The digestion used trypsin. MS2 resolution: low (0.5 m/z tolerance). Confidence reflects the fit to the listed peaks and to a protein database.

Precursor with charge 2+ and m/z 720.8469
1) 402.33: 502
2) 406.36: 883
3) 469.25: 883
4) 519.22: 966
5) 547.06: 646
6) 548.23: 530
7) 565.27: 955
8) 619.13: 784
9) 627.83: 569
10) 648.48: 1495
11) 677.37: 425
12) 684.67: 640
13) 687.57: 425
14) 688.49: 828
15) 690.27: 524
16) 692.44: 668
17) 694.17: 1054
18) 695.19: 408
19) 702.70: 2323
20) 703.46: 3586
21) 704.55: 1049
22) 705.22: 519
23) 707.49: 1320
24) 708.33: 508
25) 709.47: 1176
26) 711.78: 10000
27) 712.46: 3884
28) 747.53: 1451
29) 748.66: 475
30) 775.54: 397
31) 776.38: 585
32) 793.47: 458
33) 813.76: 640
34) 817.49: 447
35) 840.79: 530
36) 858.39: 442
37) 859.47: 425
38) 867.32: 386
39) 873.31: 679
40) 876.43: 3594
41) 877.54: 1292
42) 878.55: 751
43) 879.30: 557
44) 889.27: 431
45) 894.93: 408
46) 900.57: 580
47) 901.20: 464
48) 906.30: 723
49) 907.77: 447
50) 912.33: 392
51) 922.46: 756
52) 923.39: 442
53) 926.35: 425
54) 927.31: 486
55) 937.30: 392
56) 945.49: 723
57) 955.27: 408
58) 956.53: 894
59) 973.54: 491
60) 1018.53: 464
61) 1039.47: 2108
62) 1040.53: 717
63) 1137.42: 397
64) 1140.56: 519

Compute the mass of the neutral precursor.
The m/z less the proton mass (1.00728), all multiplied by 2, is 1439.679 Da.

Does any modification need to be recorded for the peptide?
No, there is none to report.

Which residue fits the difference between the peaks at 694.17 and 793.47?
The gap is 99.30, which matches valine (V), residue mass 99.07.

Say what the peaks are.
406.36 [y4], 519.22 [y5], 648.48 [y6], 747.53 [y7], 876.43 [y8], 1039.47 [y9], 1140.56 [y10], 402.33 [b4], 565.27 [b5], 694.17 [b6], 793.47 [b7], 922.46 [b8], 677.37 [b6-NH3], 776.38 [b7-NH3], 1018.53 [b9-NH3], 711.78 [p-H2O²⁺], 695.19 [b6 13C], 748.66 [y7 13C], 877.54 [y8 13C], 923.39 [b8 13C], 1040.53 [y9 13C]

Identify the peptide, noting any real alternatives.
- ADNTYEVEITASK, firm

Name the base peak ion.
At m/z 711.78: p-H2O²⁺, corresponding to the whole peptide after loss of water.

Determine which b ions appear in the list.
b4, b5, b6, b7 and b8.

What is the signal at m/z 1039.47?
Identity of m/z 1039.47: y9 - the last 9 residues (YEVEITASK), charge 1+.